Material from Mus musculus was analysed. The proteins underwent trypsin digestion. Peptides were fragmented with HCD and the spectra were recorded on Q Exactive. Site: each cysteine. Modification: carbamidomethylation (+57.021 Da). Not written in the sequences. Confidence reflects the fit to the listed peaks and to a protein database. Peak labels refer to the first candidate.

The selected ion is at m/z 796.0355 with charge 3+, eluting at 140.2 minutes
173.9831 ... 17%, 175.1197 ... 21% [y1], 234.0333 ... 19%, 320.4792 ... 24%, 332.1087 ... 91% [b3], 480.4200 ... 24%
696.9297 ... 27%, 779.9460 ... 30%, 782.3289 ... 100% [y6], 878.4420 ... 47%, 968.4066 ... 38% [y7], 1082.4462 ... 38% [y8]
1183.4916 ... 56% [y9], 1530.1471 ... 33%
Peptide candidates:
* SEDLIAEFAQVTNWSSCCLR [probable]
Modifications: only the fixed ones; Chemical formula: C101H156N28O35S2; Monoisotopic mass: 2385.0729 Da; Precursor mass error: +4.9 ppm; Intensity explained: 61%; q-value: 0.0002; Source protein: Aladin (Aaas, P58742); Residues: 136-155; Protein's organism: Mus musculus; Measured neutral mass: 2385.085 Da; Residues whose order the peaks leave open: S1-D3, L4-V11, S15-L19